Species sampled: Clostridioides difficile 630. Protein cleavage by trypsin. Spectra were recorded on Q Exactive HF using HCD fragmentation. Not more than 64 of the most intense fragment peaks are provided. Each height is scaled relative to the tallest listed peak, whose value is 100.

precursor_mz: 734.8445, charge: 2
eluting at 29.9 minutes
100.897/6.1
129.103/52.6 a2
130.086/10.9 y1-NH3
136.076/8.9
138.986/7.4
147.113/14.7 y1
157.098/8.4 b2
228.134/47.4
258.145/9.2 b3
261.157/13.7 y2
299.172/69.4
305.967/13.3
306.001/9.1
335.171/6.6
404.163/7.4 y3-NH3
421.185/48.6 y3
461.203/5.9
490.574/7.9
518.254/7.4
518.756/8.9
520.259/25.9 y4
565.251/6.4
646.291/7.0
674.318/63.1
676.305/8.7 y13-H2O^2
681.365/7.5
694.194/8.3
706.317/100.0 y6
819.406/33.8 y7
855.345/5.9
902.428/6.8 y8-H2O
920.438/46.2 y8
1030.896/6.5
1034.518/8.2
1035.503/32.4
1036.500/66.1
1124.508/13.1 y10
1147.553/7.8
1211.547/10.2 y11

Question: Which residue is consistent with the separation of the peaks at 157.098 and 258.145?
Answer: The observed gap, 101.047, agrees with the residue mass of threonine (T), 101.048.

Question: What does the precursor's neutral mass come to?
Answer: With 1.00728 as the proton mass, (m/z − 1.00728) × 2 = 1467.674 Da.

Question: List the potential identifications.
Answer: VGTSGM(+15.99)TIGEVC(+57.02)NK (99%)

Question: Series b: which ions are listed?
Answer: b2 and b3.

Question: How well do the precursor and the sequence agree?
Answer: The theoretical m/z is 734.8422, which gives an error of +3.2 ppm.

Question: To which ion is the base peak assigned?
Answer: m/z 706.317 = y6; the last 6 residues (GEVCNK), charge 1+.

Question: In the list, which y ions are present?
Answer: y1, y2, y3, y4, y6, y7, y8, y10 and y11.